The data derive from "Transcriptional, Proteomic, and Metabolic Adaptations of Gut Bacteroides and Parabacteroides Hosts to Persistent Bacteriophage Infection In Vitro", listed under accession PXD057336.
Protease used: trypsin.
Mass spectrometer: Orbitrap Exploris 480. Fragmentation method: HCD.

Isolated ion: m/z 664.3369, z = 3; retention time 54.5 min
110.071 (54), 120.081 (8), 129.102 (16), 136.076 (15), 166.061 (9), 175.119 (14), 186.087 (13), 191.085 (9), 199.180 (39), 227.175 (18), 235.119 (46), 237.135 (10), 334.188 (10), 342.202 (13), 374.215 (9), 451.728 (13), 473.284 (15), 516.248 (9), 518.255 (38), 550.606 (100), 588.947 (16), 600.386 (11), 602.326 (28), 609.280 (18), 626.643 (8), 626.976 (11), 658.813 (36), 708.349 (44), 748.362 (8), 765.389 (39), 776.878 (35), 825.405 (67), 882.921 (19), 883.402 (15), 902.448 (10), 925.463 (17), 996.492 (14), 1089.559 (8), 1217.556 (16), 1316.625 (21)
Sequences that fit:
#1 ILDPHVVGEEHYEVAQR [99%]
Modified residues: none | Matched intensity: 83% | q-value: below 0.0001 | Protein: ATP synthase subunit beta (atpD, A0A414L9H7) | Residues: 384-400
Peak labels: 175.119 = y1, 374.215 = y3, 473.284 = y4, 602.326 = y5, 765.389 = y6, 902.448 = y7, 451.728 = y7++, 516.248 = y8++, 1217.556 = y10, 609.280 = y10++, 1316.625 = y11, 658.813 = y11++, 708.349 = y12++, 776.878 = y13++, 825.405 = y14++, 550.606 = y14+++, 882.921 = y15++, 588.947 = y15+++, 626.643 = y16+++, 227.175 = b2, 342.202 = b3, 1089.559 = b10, 748.362 = y6-NH3, 199.180 = a2, 235.119 = PH internal, 237.135 = HV internal, 334.188 = PHV internal, 110.071 = immonium H, 136.076 = immonium Y, 626.976 = y16+++ M+1